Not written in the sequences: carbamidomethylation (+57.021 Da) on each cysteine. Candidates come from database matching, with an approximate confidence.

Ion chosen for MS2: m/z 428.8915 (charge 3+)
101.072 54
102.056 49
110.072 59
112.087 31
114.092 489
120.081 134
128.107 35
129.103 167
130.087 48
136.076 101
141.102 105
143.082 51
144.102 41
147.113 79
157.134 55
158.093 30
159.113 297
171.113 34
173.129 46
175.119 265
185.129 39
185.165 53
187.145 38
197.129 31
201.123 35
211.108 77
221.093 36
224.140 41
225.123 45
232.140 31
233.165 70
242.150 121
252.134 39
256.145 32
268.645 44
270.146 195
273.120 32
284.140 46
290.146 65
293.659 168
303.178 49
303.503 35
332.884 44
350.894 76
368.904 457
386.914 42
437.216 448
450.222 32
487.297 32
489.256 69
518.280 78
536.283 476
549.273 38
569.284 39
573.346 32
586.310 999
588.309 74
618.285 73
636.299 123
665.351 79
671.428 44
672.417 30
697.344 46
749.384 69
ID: AKGYESIVFDR
Est. probability: 0.99
Modifications: none
Molecular formula: C58H89N15O18
Theoretical neutral mass: 1283.6510 Da
Precursor error: +1.3 ppm
Explained intensity: 31%
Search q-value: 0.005
Residues whose order the peaks leave open: A1-E5
Assigned peaks: 102.056 (E immonium); 112.087 (R-NH3 immonium); 120.081 (F immonium); 136.076 (Y immonium); 158.093 (y1-NH3+); 175.119 (y1+); 268.645 (y4++); 273.120 (y2-NH3+); 290.146 (y2+); 437.216 (y3+); 489.256 (b9-H2O++); 518.280 (y4-H2O+); 536.283 (y4+); 549.273 (b5+); 618.285 (b6-H2O+); 636.299 (b6+); 749.384 (b7+)

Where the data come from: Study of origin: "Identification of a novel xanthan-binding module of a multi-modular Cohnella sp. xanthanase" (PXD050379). This one is from Cohnella sp. The peptides result from digestion with trypsin. The mass spectrometer used was Q Exactive HF, with HCD as the fragmentation method.